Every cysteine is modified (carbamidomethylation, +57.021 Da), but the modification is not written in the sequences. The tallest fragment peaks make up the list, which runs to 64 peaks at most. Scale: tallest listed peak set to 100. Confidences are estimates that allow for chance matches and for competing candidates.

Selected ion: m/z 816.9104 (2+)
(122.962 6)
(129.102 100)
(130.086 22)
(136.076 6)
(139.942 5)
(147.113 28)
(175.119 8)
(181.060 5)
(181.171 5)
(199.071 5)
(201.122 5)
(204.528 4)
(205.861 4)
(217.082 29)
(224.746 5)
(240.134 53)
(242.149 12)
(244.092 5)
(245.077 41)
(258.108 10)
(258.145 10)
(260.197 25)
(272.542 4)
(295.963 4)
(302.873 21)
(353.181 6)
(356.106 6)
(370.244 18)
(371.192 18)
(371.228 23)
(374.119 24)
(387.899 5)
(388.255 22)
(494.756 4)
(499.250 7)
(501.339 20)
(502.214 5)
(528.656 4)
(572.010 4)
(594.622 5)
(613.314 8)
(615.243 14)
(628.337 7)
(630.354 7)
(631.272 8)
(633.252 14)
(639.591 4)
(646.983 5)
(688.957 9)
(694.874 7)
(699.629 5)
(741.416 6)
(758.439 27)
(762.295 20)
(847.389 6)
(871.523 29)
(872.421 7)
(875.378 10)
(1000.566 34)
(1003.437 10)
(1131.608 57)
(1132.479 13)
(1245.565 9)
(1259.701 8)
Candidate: DEEKMELQEIQLK
ID confidence: 0.50
Competing matches: DEEKMEIQEIQLK, 0.50
Observed mass: 1631.806 Da
Assignments (top candidate):
y1: 147.113
y2: 260.197
y3: 388.255
y4: 501.339
y6: 758.439
y7: 871.523
y8: 1000.566
y9: 1131.608
y10: 1259.701
y10 2+: 630.354
y11 2+: 694.874
b2: 245.077
b3: 374.119
b4: 502.214
b5: 633.252
b6: 762.295
b7: 875.378
b8: 1003.437
b9: 1132.479
b10: 1245.565
y1-H2O: 129.102
y1-NH3: 130.086
y3-H2O: 370.244
y3-NH3: 371.228
y6-NH3: 741.416
b3-H2O: 356.106
b5-H2O: 615.243
a2: 217.082
a7: 847.389
EK-H2O internal: 240.134
LQ internal: 242.149
QE internal: 258.108
EK internal: 258.145
ELQ-H2O internal: 353.181
ELQ internal: 371.192
QEIQ internal: 499.250

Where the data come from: The origin of the sample is Mus musculus. Experimental condition: genotype: wild type; treatment: IgG control pull-down. Proteolysis was carried out with trypsin. Fragmentation by HCD; spectra measured on Q Exactive.